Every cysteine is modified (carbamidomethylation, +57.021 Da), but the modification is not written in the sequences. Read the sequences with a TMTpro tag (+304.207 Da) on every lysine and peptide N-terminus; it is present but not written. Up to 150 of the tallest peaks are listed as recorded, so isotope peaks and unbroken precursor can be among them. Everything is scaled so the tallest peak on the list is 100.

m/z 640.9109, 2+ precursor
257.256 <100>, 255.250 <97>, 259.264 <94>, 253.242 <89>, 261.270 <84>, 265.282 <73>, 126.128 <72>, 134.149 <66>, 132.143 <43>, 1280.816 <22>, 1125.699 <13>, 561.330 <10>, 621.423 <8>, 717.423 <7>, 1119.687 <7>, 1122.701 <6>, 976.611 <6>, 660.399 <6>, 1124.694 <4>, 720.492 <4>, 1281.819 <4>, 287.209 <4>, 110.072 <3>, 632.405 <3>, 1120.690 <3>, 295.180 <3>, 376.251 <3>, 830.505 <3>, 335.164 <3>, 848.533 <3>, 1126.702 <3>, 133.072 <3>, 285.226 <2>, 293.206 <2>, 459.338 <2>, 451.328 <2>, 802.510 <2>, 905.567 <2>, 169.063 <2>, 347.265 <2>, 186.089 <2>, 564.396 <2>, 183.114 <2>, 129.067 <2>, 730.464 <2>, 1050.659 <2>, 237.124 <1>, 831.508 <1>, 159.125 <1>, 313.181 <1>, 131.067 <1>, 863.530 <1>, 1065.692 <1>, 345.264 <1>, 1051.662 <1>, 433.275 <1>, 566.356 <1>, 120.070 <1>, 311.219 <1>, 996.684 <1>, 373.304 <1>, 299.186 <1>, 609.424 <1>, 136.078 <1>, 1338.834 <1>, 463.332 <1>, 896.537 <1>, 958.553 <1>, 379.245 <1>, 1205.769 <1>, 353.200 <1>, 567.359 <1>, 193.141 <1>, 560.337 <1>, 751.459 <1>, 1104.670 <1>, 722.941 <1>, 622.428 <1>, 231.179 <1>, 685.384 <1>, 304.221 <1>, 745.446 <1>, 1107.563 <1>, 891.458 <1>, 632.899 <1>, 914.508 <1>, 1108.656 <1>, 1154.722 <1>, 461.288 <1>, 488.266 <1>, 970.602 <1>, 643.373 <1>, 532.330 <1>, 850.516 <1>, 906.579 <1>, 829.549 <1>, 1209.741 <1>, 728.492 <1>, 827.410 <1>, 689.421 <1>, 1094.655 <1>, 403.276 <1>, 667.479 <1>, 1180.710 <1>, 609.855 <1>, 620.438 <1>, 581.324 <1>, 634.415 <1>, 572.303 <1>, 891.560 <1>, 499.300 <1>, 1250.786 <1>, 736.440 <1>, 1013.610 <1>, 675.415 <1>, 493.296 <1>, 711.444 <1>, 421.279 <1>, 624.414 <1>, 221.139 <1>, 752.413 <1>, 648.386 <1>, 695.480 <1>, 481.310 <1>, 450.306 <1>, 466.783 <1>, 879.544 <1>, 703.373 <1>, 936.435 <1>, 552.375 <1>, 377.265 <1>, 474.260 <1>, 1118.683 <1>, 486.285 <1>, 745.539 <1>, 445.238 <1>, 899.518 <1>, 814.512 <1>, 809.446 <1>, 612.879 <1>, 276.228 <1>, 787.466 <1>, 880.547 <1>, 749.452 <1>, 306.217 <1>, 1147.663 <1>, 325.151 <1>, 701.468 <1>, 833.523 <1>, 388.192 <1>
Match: AGQVGLK
Estimated confidence: 90%
Mass error: -2.9 ppm
Explained intensity: 28%
Bonds covered: 6 of 6
Protein: Protein AHNAK2 isoform X2 (Ahnak2, A0A9J7FZR3)
Observed mass: 1279.807 Da
Residues the ladder does not order: none
Annotated peaks: 564.396 y2 +LK, 621.423 y3 +G, 720.492 y4 +V, 905.567 y6 +GQ, 376.251 b1 +A, 433.275 b2 +G, 561.330 b3 +Q, 660.399 b4 +V, 717.423 b5 +G, 830.505 b6 +L, 643.373 b4-NH3, 689.421 a5, 802.510 a6, 632.405 precursor-NH3++, 1280.816 precursor, 126.128 reporter ion, 132.143 reporter ion, 134.149 reporter ion, 622.428 y3 iso1, 831.508 b6 iso1, 1281.819 precursor iso1

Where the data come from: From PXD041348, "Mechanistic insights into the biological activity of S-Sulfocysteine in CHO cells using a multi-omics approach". Organism(s): Cricetulus griseus. Sample conditions: run type: fraction series; strain: CHO-K1 GS; material: cells; extract: tryptic peptides, high pH reversed-phase fraction; fraction: fraction 4. Enzymatic digestion was performed using trypsin. Run on timsTOF Pro.